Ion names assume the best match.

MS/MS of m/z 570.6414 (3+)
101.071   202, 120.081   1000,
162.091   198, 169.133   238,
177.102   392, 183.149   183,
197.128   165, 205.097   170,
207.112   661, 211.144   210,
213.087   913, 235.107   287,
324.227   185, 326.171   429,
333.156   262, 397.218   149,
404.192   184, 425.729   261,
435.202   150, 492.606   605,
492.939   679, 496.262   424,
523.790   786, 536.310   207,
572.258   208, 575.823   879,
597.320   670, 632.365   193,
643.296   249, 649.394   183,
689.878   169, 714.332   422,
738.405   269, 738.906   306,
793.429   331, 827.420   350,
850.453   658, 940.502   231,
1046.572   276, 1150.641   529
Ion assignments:
* 496.26 = y_4
* 793.43 = y_7
* 397.22 = y_7 2+
* 850.45 = y_8
* 425.73 = y_8 2+
* 1046.57 = y_10
* 523.79 = y_10 2+
* 205.10 = b_2
* 333.16 = b_3
* 404.19 = b_4
* 177.10 = a_2
* 101.07 = imm(Q)
* 120.08 = imm(F)
Top candidate: GFQALFPVGPVTPSHR, 99%
Modifications: none
Elemental formula: C80H120N22O20
Precursor mass error: -1.5 ppm
Cleavages seen: 7 of 15
Neutral mass: 1708.902 Da
Order taken from the database: G1-F2, L5-F6, P7-V8, P10-T12, P13-R16

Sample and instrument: Fragmentation: HCD; instrument: Orbitrap Fusion ETD. The sample consists of synthetic peptides.